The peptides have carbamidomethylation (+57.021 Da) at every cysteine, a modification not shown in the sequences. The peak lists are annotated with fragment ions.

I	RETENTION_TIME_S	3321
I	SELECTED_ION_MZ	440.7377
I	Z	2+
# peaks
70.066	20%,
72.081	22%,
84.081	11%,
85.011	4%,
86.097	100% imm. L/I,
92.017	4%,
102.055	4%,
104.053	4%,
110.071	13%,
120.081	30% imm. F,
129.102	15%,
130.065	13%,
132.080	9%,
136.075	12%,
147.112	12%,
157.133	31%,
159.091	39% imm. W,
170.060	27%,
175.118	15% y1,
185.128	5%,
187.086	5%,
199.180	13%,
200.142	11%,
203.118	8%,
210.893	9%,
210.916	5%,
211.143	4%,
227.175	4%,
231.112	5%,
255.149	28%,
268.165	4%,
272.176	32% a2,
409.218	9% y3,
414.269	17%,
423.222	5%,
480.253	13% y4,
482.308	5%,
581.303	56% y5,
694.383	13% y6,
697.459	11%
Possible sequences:
1. WLTAFSR (99%)
Modified residues: none; Precursor mass error: +0.6 ppm; Matched intensity: 47%; Bond coverage: 5 of 6; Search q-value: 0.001; Measured neutral mass: 879.461 Da; Order not fixed by the main ion series: F5-S6

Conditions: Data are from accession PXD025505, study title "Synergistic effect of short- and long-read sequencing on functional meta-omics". Digestion of the proteins employed trypsin. The measurements were made on Q Exactive HF.